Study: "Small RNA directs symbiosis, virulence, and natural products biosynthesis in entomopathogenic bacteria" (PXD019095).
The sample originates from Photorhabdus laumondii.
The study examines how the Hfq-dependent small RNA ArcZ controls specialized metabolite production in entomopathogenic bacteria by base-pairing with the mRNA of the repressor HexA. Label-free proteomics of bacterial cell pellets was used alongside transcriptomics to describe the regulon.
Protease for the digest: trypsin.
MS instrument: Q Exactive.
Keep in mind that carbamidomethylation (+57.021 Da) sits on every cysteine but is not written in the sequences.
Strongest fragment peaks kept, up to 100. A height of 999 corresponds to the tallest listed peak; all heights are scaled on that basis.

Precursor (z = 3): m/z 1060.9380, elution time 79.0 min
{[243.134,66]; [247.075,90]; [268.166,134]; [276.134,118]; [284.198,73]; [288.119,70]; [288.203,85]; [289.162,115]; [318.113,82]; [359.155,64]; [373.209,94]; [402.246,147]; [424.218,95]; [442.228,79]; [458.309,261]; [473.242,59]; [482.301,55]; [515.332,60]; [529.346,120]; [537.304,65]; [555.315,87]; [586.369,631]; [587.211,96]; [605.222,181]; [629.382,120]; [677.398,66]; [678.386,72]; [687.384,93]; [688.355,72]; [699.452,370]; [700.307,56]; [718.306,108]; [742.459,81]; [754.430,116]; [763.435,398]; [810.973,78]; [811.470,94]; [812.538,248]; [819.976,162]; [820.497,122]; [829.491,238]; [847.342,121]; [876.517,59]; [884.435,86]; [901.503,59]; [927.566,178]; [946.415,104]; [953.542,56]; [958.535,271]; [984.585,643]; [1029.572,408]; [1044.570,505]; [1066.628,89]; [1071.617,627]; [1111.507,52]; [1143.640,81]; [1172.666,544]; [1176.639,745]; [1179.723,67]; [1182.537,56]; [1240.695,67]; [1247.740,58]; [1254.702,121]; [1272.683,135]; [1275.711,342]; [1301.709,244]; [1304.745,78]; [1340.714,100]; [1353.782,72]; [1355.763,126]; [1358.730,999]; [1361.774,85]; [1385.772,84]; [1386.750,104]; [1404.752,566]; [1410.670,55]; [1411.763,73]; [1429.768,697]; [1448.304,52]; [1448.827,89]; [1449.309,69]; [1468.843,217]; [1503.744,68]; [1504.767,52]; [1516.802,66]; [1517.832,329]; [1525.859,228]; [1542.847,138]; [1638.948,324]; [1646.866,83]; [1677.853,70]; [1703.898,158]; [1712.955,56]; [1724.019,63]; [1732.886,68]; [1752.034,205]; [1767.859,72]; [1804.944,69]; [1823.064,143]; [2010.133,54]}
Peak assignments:
m/z 288.203: y2 +IR
m/z 458.309: y4 +GL
m/z 529.346: y5 +A
m/z 586.369: y6 +G
m/z 699.452: y7 +L
m/z 812.538: y8 +I
m/z 927.566: y9 +D
m/z 984.585: y10 +G
m/z 1071.617: y11 +S
m/z 1172.666: y12 +T
m/z 1301.709: y13 +E
m/z 1358.730: y14 +G
m/z 1429.768: y15 +A
m/z 1542.847: y16 +I
m/z 1712.955: y18 +GL
m/z 1304.745: y26 2+
m/z 1448.304: y29 2+ +SSI
m/z 373.209: b4
m/z 688.355: b7 +SID
m/z 1044.570: b10 +SLR
m/z 1254.702: b12 +PL
m/z 1355.763: b13 +T
m/z 678.386: b13 2+
m/z 1468.843: b14 +I
m/z 1525.859: b15 +G
m/z 763.435: b15 2+
m/z 1638.948: b16 +L
m/z 819.976: b16 2+
m/z 1752.034: b17 +I
m/z 876.517: b17 2+
m/z 1823.064: b18 +A
m/z 1340.714: y14-H2O
m/z 1411.763: y15-H2O
m/z 268.166: b3-H2O
m/z 442.228: b5-H2O
m/z 555.315: b6-H2O
m/z 754.430: b15-H2O 2+
m/z 810.973: b16-H2O 2+
m/z 811.470: b16-NH3 2+
m/z 1724.019: a17
m/z 284.198: internal IGL
m/z 288.119: internal GET
m/z 359.155: internal AGET
m/z 482.301: internal PLTIG
m/z 1448.827: y29 2+ 13C
m/z 1449.309: y29 2+ 13C2
Proposed peptide: ATISSIDSLRPLTIGLIAGETSGDILGAGLIR
Confidence in the match: very high
Modified residues: none; Elemental formula: C139H242N38O46; Calculated monoisotopic mass: 3179.7765 Da; Precursor error: +4.9 ppm; Cleavages seen: 23 of 31; Taxon: Photorhabdus laumondii; Precursor neutral mass: 3179.792 Da; Stretches of unproven order: A1-I3, S5-I6, S8-R10, P11-L12, G29-L30, I31-R32
Likely interfering peptide: DMATGEIEVFAESLNIINR [z=2] - b2 247.075, y2 289.162, b3 318.113, y3 402.246, y4 515.332, b6 605.222, y5 629.382, b7 718.306, y6 742.459, y7 829.491, b8 847.342, b9 946.415, y8 958.535, y9 1029.572, y10 1176.639, y11 1275.711, y12 1404.752, y13 1517.832, y14 1646.866, y15 1703.898, y16 1804.944